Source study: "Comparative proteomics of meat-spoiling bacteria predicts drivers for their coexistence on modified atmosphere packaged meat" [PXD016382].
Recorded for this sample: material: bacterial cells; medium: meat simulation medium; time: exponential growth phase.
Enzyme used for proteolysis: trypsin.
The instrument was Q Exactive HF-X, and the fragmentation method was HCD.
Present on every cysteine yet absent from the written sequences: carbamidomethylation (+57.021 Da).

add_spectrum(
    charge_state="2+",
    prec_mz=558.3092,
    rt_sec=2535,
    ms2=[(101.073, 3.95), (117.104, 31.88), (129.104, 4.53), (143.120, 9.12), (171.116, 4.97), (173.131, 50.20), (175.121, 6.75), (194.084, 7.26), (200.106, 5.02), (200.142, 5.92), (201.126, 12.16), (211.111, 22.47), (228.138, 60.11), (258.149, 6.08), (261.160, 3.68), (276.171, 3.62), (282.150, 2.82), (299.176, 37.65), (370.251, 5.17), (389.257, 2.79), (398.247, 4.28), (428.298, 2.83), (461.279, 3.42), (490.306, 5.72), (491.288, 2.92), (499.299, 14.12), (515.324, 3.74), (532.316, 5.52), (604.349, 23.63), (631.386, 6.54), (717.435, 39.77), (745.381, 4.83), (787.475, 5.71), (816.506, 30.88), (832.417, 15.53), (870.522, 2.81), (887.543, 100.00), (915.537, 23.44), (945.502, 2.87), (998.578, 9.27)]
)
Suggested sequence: GLISN(deam)DSPIAK
Estimated probability: 0.85
Mods: deamidation on N5; Monoisotopic mass: 1114.5870 Da; Error: +15.1 ppm; Measured neutral mass: 1114.604 Da; Order not shown by the fragments: G1-L2, N5-D6, P8-K11
Identified fragments:
  832.417 y8
  201.126 y2-NH3
  143.120 a2
  200.142 y2-H2O
  171.116 b2
  745.381 y7
  129.104 y1-H2O
  515.324 y5
  945.502 y9
  428.298 y4